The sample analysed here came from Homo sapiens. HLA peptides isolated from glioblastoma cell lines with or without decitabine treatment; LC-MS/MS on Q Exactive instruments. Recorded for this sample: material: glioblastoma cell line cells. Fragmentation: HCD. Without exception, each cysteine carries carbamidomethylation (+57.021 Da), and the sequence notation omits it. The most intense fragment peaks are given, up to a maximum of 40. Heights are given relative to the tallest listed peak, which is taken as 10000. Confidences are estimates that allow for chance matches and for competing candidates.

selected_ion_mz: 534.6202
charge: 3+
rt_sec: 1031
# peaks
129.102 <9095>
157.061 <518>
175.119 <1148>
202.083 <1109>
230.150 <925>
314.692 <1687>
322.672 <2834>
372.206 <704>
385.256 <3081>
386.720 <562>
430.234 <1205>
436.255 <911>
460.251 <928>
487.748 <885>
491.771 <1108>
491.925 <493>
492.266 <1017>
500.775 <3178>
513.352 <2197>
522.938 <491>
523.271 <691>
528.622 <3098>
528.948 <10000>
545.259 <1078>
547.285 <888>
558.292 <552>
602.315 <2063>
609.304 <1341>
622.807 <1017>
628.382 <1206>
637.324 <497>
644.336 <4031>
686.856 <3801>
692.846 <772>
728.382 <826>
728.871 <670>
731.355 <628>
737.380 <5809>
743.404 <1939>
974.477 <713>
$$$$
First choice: KTKEDEKDDKPIR
How sure: 0.99
Elemental formula: C67H116N20O25
Calculated monoisotopic mass: 1600.8420 Da
Matched intensity: 70%
Protein: 26S proteasome regulatory subunit 7 (PSMC2, P35998)
Neutral mass: 1600.839 Da
Annotated peaks: y1 at 175.119, b2 at 230.150, y5^2+ at 314.692, y6^2+ at 372.206, y3 at 385.256, b7^2+ at 430.234, y7^2+ at 436.255, b8^2+ at 487.748, y8-H2O^2+ at 491.771, y12^3+ at 491.925, y8-NH3^2+ at 492.266, y8^2+ at 500.775, y4 at 513.352, p-H2O^3+ at 528.622, p-NH3^3+ at 528.948, b9^2+ at 545.259, y9^2+ at 558.292, b5 at 602.315, b10^2+ at 609.304, y10^2+ at 622.807, y5 at 628.382, y11^2+ at 686.856, y12-H2O^2+ at 728.382, y12-NH3^2+ at 728.871, b6 at 731.355, y12^2+ at 737.380, y6 at 743.404, b8 at 974.477